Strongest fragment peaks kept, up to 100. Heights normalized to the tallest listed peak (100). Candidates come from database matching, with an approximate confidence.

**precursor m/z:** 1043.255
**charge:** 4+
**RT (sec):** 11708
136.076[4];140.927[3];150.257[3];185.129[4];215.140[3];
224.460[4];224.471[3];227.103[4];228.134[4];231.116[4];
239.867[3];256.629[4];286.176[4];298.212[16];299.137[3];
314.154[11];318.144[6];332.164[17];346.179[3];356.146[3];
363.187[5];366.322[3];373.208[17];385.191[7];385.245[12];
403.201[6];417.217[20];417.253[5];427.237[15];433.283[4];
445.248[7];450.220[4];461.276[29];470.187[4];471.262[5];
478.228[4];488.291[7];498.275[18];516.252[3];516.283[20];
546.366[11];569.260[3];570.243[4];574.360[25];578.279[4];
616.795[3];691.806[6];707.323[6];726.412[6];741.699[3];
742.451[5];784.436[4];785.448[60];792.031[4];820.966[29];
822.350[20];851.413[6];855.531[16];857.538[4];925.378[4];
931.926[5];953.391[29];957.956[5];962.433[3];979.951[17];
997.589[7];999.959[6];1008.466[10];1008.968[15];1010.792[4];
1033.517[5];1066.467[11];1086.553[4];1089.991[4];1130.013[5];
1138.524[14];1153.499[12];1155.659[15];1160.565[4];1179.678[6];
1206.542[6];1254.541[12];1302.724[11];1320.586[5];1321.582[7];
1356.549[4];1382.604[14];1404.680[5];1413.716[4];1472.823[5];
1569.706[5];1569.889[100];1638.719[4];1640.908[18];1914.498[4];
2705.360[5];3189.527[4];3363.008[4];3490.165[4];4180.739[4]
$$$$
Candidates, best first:
1. ALLYLPIAPEVEDPEENPYGPPPDAVQTSLMDEGASSEK as its M+1 isotope [probable, 90%]
Elemental formula: C184H282N42O66S
Matched intensity: 38%
Bonds covered: 19 of 38
From protein: Retinoblastoma-binding protein 5 (RBBP5, Q15291)
Residues: 398-436
Species: Homo sapiens
Measured neutral mass: 4168.991 Da (M+1 peak)
Residues whose order the peaks leave open: A1-L2, P6-A8, P9-N17, P21-V26, G34-A35, S37-K39
Explained peaks: 363.187 y3, 450.220 y4, 578.279 y6, 707.323 y7, 822.350 y8, 953.391 y9, 1066.467 y10, 1153.499 y11, 1254.541 y12, 1382.604 y13, 691.806 y13²⁺, 979.951 y19²⁺, 1008.466 y20²⁺, 1089.991 y21²⁺, 1138.524 y22²⁺, 185.129 b2, 298.212 b3, 461.276 b4, 574.360 b5, 855.531 b8, 999.959 y20-NH3²⁺, 1130.013 y22-NH3²⁺, 433.283 a4, 546.366 a5, 314.154 internal-SLM-H2O, 318.144 internal-PYG, 332.164 internal-SLM, 356.146 internal-PEE, 470.187 internal-PEEN, 478.228 internal-PPPDA, 570.243 internal-PEVED, 136.076 imm. Y, 1008.968 y20²⁺ iso1

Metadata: The origin of the sample is Homo sapiens. Recorded for this sample: material: cells; strain: 143B.TK- and its rho0 derivative (mixed); method: SILAC labelling, Q Exactive; silac mix: rho0 cells versus parental 143B.TK- cells. The enzyme used for digestion was trypsin. Fragmentation mode: HCD.